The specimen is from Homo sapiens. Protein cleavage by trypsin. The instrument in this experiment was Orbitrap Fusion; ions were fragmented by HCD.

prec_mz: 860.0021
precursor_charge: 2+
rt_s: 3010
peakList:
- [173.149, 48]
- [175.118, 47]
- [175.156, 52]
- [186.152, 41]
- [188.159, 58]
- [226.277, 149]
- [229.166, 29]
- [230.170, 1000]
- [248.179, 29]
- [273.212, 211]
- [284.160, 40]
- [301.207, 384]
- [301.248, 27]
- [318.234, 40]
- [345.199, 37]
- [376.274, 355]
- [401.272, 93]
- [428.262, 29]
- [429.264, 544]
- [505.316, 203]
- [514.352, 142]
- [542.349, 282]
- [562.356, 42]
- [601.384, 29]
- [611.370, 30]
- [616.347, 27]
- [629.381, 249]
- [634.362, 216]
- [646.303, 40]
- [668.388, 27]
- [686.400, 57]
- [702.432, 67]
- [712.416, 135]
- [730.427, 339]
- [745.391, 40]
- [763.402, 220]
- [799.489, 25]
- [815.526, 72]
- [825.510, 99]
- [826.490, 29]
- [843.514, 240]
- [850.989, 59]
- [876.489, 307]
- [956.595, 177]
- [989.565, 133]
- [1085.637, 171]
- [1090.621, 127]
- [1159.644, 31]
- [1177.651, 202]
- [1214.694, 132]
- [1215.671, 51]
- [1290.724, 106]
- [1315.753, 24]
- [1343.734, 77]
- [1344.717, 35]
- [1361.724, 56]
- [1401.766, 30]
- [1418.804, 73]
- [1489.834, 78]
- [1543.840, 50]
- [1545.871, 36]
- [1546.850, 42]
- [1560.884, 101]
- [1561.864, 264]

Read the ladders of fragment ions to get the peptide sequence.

From precursor m/z 860.0021 and charge 2+, the neutral mass comes to 1717.990 Da.

y-ion series, C-terminus onward, starting at 19.018 (water plus a proton):
y1 376.274: +357.256 = K(+229.16)
y2 505.316: +129.042 = E
y3 634.362: +129.046 = E
y4 763.402: +129.040 = E
y5 876.489: +113.087 = L/I
y6 989.565: +113.076 = L/I
y7 1090.621: +101.056 = T
y8 1177.651: +87.030 = S
y9 1290.724: +113.073 = L/I
The whole peptide (MH+) lies 428.27 above the last y ion, matching a gap that may be A + Q, after taking off the terminal +229.16 (this step gives no order)

b series from the N-terminal end, starting value H+ (1.007):
b1 301.207: +300.200 = A with the terminal +229.16
b2 429.264: +128.057 = Q
b3 542.349: +113.085 = L/I
b4 629.381: +87.032 = S
b5 730.427: +101.046 = T
b6 843.514: +113.087 = L/I
b7 956.595: +113.081 = L/I
b8 1085.637: +129.042 = E
b9 1214.694: +129.057 = E
b10 1343.734: +129.040 = E
MH+ - H2O - last b ion: 357.25 = K(+229.16)

Peptide: [TMT6plex]-AQLSTILEEEK[TMT6plex] | calculated mass: 1717.987 Da. Telling L from I takes more than these masses.

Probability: 99%
Fragment ions: {"whole tag": 230.170, "a1": 273.212, "b1": 301.207, "y1": 376.274, "a2": 401.272, "b2": 429.264, "y2": 505.316, "a3": 514.352, "b3": 542.349, "a4": 601.384, "b4-H2O": 611.370, "y3-H2O": 616.347, "b4": 629.381, "y3": 634.362, "a5": 702.432, "b5-H2O": 712.416, "b5": 730.427, "y4-H2O": 745.391, "y4": 763.402, "b6-H2O": 825.510, "b6-NH3": 826.490, "b6": 843.514, "precursor-H2O(2+)": 850.989, "y5": 876.489, "b7": 956.595, "y6": 989.565, "b8": 1085.637, "y7": 1090.621, "y8-H2O": 1159.644, "y8": 1177.651, "b9": 1214.694, "y9": 1290.724, "b10": 1343.734, "y10-NH3": 1401.766, "y10": 1418.804}